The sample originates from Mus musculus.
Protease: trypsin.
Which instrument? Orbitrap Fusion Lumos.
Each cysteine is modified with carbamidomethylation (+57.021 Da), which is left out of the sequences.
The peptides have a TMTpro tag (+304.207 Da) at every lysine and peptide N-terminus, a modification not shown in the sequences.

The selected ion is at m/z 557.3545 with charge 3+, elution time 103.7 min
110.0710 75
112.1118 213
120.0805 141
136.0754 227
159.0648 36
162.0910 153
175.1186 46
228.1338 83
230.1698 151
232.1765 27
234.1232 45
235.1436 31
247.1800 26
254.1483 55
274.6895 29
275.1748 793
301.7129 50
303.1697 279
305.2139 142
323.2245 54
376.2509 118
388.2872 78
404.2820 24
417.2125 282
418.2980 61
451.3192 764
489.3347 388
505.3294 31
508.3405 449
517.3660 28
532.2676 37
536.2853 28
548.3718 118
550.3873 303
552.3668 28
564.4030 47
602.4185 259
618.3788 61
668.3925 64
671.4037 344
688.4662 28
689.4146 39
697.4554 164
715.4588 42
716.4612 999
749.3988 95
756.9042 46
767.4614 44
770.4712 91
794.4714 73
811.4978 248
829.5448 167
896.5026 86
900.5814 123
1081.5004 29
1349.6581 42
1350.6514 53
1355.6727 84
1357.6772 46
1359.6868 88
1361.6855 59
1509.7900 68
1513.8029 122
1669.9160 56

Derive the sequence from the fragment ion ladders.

From precursor m/z 557.3545 and charge 3+, the neutral mass comes to 1669.042 Da.

y ladder as read from the C-terminus, with water plus a proton (19.018) as the base:
y1 451.3192: +432.3014 = K(+304.21)
y2 508.3405: +57.0213 = G
y3 671.4037: +163.0632 = Y
y4 770.4712: +99.0675 = V
MH+ minus the last y ion: 899.58 = a gap that may be K(+304.21) + Y, after taking off the terminal +304.21 (this step gives no order)

Take a proton (1.007) as the start and read the b series from the N-terminus:
b1 376.2509: +375.2436 = A with the terminal +304.21
b2 489.3347: +113.0838 = L/I
b3 602.4185: +113.0838 = L/I
b4 716.4612: +114.0427 = N
b5 829.5448: +113.0836 = L/I
b6 900.5814: +71.0366 = A

The matching peptide is AIINLAVYGK; 1669.042 Da is its calculated mass. These steps cannot tell L from I.

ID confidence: 99%
Explained peaks: {"immonium Y": 136.0754, "internal IN": 228.1338, "tag ion": 305.2139, "b1": 376.2509, "y1": 451.3192, "b2": 489.3347, "y2": 508.3405, "b3": 602.4185, "y3": 671.4037, "a4": 688.4662, "b4": 716.4612, "y4": 770.4712, "b5": 829.5448, "b6": 900.5814}